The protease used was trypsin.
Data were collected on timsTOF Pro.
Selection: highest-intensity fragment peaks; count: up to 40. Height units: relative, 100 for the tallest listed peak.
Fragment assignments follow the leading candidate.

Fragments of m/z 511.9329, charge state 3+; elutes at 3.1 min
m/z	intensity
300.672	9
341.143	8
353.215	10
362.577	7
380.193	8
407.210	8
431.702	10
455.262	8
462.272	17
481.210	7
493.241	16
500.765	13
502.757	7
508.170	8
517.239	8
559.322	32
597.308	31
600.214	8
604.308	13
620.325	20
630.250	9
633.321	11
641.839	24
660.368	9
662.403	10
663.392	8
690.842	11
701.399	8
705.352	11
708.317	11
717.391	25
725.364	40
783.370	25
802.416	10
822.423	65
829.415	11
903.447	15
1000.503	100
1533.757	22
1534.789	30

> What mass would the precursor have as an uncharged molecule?
1532.777 Da, which is the difference m/z − 1.00728 multiplied by 3.

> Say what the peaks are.
y4+ = 462.272 | y10++ = 500.765 | y5+ = 559.322 | y13-NH3++ = 633.321 | y13++ = 641.839 | y6+ = 660.368 | y7+ = 717.391 | y8-NH3+ = 829.415 | y9+ = 903.447 | y10+ = 1000.503

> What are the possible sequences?
HNPGKPGEGTPISSR
Probability: 0.99